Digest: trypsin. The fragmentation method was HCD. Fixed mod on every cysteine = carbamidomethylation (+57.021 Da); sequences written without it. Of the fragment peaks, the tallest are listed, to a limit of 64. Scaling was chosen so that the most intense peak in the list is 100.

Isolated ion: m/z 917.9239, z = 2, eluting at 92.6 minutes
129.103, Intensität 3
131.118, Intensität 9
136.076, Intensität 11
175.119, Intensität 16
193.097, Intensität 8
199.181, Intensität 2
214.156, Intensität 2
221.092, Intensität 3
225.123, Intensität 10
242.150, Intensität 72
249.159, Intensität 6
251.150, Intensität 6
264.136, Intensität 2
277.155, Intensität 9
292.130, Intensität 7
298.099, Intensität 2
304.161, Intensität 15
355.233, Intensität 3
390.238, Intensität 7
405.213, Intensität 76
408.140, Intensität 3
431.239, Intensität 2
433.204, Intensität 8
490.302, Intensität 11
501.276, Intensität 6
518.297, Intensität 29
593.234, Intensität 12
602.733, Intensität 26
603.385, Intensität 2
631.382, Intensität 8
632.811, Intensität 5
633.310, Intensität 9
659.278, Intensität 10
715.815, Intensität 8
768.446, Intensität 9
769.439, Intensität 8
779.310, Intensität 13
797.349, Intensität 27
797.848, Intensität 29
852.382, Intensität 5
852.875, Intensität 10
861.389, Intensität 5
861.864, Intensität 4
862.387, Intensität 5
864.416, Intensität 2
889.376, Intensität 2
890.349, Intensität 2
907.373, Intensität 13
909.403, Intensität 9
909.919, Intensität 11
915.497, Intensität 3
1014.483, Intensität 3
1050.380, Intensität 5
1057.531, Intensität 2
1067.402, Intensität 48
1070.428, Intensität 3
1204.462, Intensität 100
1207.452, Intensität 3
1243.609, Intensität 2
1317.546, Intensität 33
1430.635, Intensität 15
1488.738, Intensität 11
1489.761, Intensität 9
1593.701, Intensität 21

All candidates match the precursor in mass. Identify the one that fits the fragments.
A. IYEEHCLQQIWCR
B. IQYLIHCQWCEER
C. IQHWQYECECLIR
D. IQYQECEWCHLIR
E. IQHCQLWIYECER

Choose B, IQYLIHCQWCEER.

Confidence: confident
Labelled peaks: 175.119 y(1) +R | 304.161 y(2) +E | 433.204 y(3) +E | 593.234 y(4) +C | 779.310 y(5) +W | 907.373 y(6) +Q | 1067.402 y(7) +C | 1204.462 y(8) +H | 602.733 y(8)++ | 1317.546 y(9) +I | 659.278 y(9)++ | 1430.635 y(10) +L | 715.815 y(10)++ | 1593.701 y(11) +Y | 797.349 y(11)++ | 242.150 b(2) +IQ | 405.213 b(3) +Y | 518.297 b(4) +L | 631.382 b(5) +I | 768.446 b(6) +H | 890.349 y(6)-NH3 | 1050.380 y(7)-NH3 | 852.382 y(12)-H2O++ | 225.123 b(2)-NH3 | 501.276 b(4)-NH3 | 214.156 a(2) | 490.302 a(4) | 603.385 a(5) | 909.403 precursor-NH3++ | 249.159 internal YL-CO | 251.150 internal IH | 264.136 internal QY-CO | 277.155 internal YL | 292.130 internal QY | 298.099 internal HC | 390.238 internal YLI | 136.076 Imm-Y | 797.848 y(11)++ iso1